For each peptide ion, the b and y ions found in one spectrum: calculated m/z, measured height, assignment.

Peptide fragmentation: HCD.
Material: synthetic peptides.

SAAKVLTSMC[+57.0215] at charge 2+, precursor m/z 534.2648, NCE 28
x=159.0764 | h=6 | label=b2
x=179.0485 | h=100 | label=y1
x=230.1135 | h=2 | label=b3
x=310.0890 | h=18 | label=y2
x=358.2085 | h=2 | label=b4
x=379.7240 | h=1 | label=b8^2
x=397.1210 | h=3 | label=y3
x=445.2442 | h=1 | label=b9^2
x=455.2303 | h=1 | label=y8^2
x=457.2769 | h=6 | label=b5
x=498.1687 | h=4 | label=y4
x=570.3610 | h=10 | label=b6
x=611.2527 | h=1 | label=y5
x=671.4086 | h=5 | label=b7
x=710.3212 | h=1 | label=y6
x=758.4407 | h=10 | label=b8
x=838.4161 | h=2 | label=y7
x=889.4811 | h=7 | label=b9
x=909.4532 | h=5 | label=y8

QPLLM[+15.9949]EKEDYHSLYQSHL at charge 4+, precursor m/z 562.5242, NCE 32
x=132.1019 | h=6 | label=y1
x=226.1186 | h=8 | label=b2
x=269.1608 | h=70 | label=y2
x=356.1928 | h=41 | label=y3
x=484.2514 | h=32 | label=y4
x=492.7485 | h=29 | label=y8^2
x=493.2548 | h=25 | label=b8^2
x=507.2440 | h=12 | label=y12^3
x=574.2802 | h=55 | label=y9^2
x=599.2700 | h=65 | label=y14^3
x=631.3013 | h=12 | label=b15^3
x=631.7936 | h=22 | label=y10^2
x=636.9647 | h=74 | label=y15^3
x=647.3148 | h=100 | label=y5
x=674.6594 | h=39 | label=y16^3
x=696.3149 | h=11 | label=y11^2
x=744.3454 | h=10 | label=b12^2
x=760.3988 | h=61 | label=y6
x=824.8837 | h=12 | label=y13^2
x=847.4308 | h=98 | label=y7
x=898.4014 | h=48 | label=y14^2

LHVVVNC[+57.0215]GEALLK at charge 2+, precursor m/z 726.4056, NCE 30
x=147.1128 | h=26 | label=y1
x=251.1503 | h=100 | label=b2
x=260.1969 | h=12 | label=y2
x=350.2187 | h=66 | label=b3
x=373.2809 | h=3 | label=y3
x=444.3181 | h=6 | label=y4
x=449.2871 | h=20 | label=b4
x=548.3555 | h=6 | label=b5
x=669.8635 | h=30 | label=y12^2
x=790.4128 | h=9 | label=y7
x=822.4291 | h=4 | label=b7
x=904.4557 | h=20 | label=y8
x=1003.5241 | h=30 | label=y9
x=1102.5925 | h=43 | label=y10
x=1192.6143 | h=9 | label=b11
x=1201.6609 | h=51 | label=y11

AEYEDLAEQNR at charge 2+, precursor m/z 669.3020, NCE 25
x=175.1190 | h=9 | label=y1
x=201.0870 | h=50 | label=b2
x=289.1619 | h=11 | label=y2
x=364.1503 | h=24 | label=b3
x=417.2205 | h=25 | label=y3
x=493.1929 | h=13 | label=b4
x=546.2631 | h=57 | label=y4
x=569.2622 | h=68 | label=y9^2
x=608.2198 | h=19 | label=b5
x=617.3002 | h=100 | label=y5
x=721.3039 | h=19 | label=b6
x=730.3842 | h=36 | label=y6
x=792.3410 | h=14 | label=b7
x=845.4112 | h=83 | label=y7
x=921.3836 | h=5 | label=b8
x=974.4537 | h=67 | label=y8
x=1137.5171 | h=61 | label=y9

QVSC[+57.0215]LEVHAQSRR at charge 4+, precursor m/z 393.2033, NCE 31
x=175.1190 | h=24 | label=y1
x=252.1404 | h=14 | label=y6^3
x=273.6590 | h=2 | label=y4^2
x=285.1632 | h=7 | label=y7^3
x=309.1775 | h=28 | label=y5^2
x=315.1663 | h=2 | label=b3
x=328.1774 | h=2 | label=y8^3
x=365.8721 | h=6 | label=y9^3
x=377.7070 | h=60 | label=y6^2
x=419.2157 | h=7 | label=y10^3
x=427.2412 | h=79 | label=y7^2
x=491.7625 | h=98 | label=y8^2
x=546.3107 | h=5 | label=y4
x=548.3045 | h=100 | label=y9^2
x=617.3478 | h=7 | label=y5
x=628.3198 | h=17 | label=y10^2
x=671.8359 | h=13 | label=y11^2

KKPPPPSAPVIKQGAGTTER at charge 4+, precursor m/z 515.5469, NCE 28
x=129.1022 | h=21 | label=b2^2
x=175.1190 | h=4 | label=y1
x=226.1550 | h=8 | label=b4^2
x=257.1972 | h=4 | label=b2
x=274.6814 | h=31 | label=b5^2
x=304.1616 | h=1 | label=y2
x=323.2078 | h=14 | label=b6^2
x=354.2500 | h=1 | label=b3
x=366.7238 | h=9 | label=b7^2
x=402.2423 | h=24 | label=b8^2
x=405.2092 | h=3 | label=y3
x=410.2014 | h=3 | label=y8^2
x=419.5701 | h=73 | label=y12^3
x=443.2491 | h=6 | label=y13^3
x=450.7687 | h=2 | label=b9^2
x=451.3027 | h=5 | label=b4
x=474.2489 | h=7 | label=y9^2
x=500.3029 | h=3 | label=b10^2
x=504.6107 | h=3 | label=y15^3
x=506.2569 | h=4 | label=y4
x=530.7909 | h=17 | label=y10^2
x=536.9617 | h=4 | label=y16^3
x=548.3555 | h=3 | label=b5
x=556.8450 | h=4 | label=b11^2
x=563.2784 | h=9 | label=y5
x=569.3126 | h=3 | label=y17^3
x=580.3251 | h=10 | label=y11^2
x=601.6635 | h=14 | label=y18^3
x=620.8925 | h=3 | label=b12^2
x=628.8515 | h=100 | label=y12^2
x=634.3155 | h=3 | label=y6
x=644.3618 | h=3 | label=y19^3
x=664.3701 | h=14 | label=y13^2
x=691.3369 | h=15 | label=y7
x=707.8860 | h=26 | label=y14^2
x=732.4403 | h=2 | label=b7
x=756.4125 | h=37 | label=y15^2
x=803.4774 | h=10 | label=b8
x=804.9388 | h=3 | label=y16^2
x=819.3955 | h=11 | label=y8
x=947.4905 | h=5 | label=y9
x=1060.5746 | h=1 | label=y10

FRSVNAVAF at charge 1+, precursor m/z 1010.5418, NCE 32
x=304.1768 | h=16 | label=b2
x=391.2088 | h=8 | label=b3
x=490.2773 | h=5 | label=b4
x=604.3202 | h=10 | label=b5
x=675.3573 | h=11 | label=b6
x=774.4257 | h=13 | label=b7
x=845.4628 | h=22 | label=b8
x=863.4734 | h=100 | label=y8

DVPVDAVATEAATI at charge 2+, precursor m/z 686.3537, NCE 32
x=132.1019 | h=58 | label=y1
x=215.1026 | h=27 | label=b2
x=233.1496 | h=100 | label=y2
x=304.1867 | h=5 | label=y3
x=312.1554 | h=61 | label=b3
x=411.2238 | h=7 | label=b4
x=597.2878 | h=27 | label=b6
x=676.3512 | h=4 | label=y7
x=696.3563 | h=9 | label=b7
x=767.3934 | h=8 | label=b8
x=961.4836 | h=17 | label=y10

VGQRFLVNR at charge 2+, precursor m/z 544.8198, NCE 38
x=157.0972 | h=12 | label=b2
x=175.1190 | h=100 | label=y1
x=221.1321 | h=2 | label=b4^2
x=285.1557 | h=7 | label=b3
x=289.1619 | h=20 | label=y2
x=351.2083 | h=3 | label=b6^2
x=388.2303 | h=25 | label=y3
x=402.7456 | h=6 | label=y6^2
x=441.2568 | h=24 | label=b4
x=457.7640 | h=2 | label=b8^2
x=466.7749 | h=5 | label=y7^2
x=495.2856 | h=9 | label=y8^2
x=501.3144 | h=35 | label=y4
x=588.3253 | h=13 | label=b5
x=648.3828 | h=78 | label=y5
x=701.4093 | h=42 | label=b6
x=800.4777 | h=29 | label=b7
x=914.5207 | h=30 | label=b8
x=932.5425 | h=20 | label=y7

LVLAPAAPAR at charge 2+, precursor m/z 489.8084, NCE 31
x=175.1190 | h=3 | label=y1
x=213.1598 | h=46 | label=b2
x=291.6715 | h=46 | label=y6^2
x=326.2438 | h=30 | label=b3
x=327.1901 | h=3 | label=y7^2
x=343.2088 | h=4 | label=y3
x=397.2809 | h=6 | label=b4
x=414.2459 | h=4 | label=y4
x=485.2831 | h=6 | label=y5
x=582.3358 | h=100 | label=y6
x=653.3729 | h=27 | label=y7
x=766.4570 | h=42 | label=y8
x=865.5254 | h=1 | label=y9